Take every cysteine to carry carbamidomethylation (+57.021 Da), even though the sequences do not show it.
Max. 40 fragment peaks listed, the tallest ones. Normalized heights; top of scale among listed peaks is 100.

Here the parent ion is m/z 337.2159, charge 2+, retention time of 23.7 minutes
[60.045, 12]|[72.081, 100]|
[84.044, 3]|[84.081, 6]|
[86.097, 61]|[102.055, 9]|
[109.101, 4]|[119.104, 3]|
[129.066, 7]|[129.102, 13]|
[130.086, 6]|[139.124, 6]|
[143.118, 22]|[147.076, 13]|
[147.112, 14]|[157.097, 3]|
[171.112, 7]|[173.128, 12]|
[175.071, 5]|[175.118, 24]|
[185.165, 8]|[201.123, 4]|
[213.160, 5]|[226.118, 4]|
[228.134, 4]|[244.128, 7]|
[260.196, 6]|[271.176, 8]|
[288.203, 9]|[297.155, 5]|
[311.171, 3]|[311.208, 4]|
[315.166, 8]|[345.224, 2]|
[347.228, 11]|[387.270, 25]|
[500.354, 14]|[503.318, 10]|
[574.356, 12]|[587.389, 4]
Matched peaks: immonium S at 60.045, immonium V at 72.081, immonium K-17 at 84.081, immonium L/I at 86.097, internal AG at 129.066, y(1)-18 at 129.102, y(1)-17 at 130.086, a(2) at 143.118, y(1) at 147.112, internal GV at 157.097, b(2) at 171.112, internal SL-28 at 173.128, internal SL at 201.123, internal GVS-18 at 226.118, b(3) at 228.134, internal GVS at 244.128, y(2) at 260.196, internal AGVS at 315.166, y(3) at 347.228, y(5) at 503.318, y(6) at 574.356
Candidate peptides:
1. VAGVSLK [0.99]
Chemical formula: C30H56N8O9
Theoretical neutral mass: 672.4170 Da
Precursor mass error: +0.3 ppm
Share of listed intensity explained: 68%
Cleavages seen: 6 of 6
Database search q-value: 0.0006
Protein match: Small ribosomal subunit protein uS12 (G4VRC6)
Residues: 127-133
Protein's organism: Schistosoma mansoni
Measured neutral mass: 672.417 Da
Residues whose order the peaks leave open: none

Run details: Species of origin: Schistosoma mansoni. The sample: material: male head; time: adult, 45 days after mouse infection; sex: male. Protease used: trypsin.